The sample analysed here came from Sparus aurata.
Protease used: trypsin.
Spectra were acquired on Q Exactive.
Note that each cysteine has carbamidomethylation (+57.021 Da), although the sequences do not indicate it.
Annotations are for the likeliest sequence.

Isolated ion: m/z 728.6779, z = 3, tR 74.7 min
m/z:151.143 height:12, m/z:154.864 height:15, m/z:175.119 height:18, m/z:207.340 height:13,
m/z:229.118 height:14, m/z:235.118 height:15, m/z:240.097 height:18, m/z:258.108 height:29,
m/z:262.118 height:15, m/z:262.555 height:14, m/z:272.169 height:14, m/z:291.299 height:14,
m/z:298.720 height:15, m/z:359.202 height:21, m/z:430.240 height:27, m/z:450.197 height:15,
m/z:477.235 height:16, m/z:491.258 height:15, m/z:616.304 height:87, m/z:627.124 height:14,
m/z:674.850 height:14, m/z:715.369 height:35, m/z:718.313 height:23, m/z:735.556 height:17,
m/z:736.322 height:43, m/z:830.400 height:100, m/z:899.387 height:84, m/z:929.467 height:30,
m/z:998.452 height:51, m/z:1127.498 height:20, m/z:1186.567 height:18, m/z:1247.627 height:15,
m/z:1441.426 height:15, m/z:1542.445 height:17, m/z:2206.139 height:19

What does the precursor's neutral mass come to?
It is 2183.012 Da, since (m/z − 1.00728) × 3 gives that value.

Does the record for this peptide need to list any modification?
No, none.

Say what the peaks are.
175.119: y1 +R, 272.169: y2 +P, 359.202: y3 +S, 430.240: y4 +A, 616.304: y6 +GE, 715.369: y7 +V, 830.400: y8 +D, 929.467: y9 +V, 1186.567: y11 +EQ, 235.118: b2 +HP, 736.322: b7, 899.387: b8 +Y, 450.197: b8^2, 998.452: b9 +V, 1127.498: b10 +E, 718.313: b7-H2O, 229.118: VE internal, 240.097: EQ-H2O internal, 258.108: EQ internal

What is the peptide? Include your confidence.
HPDADSLYVEQVDVGEASPR (99%)

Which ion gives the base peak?
m/z 830.400 is y8: the last 8 residues (DVGEASPR), charge 1+.

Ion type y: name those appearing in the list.
y1, y2, y3, y4, y6, y7, y8, y9 and y11.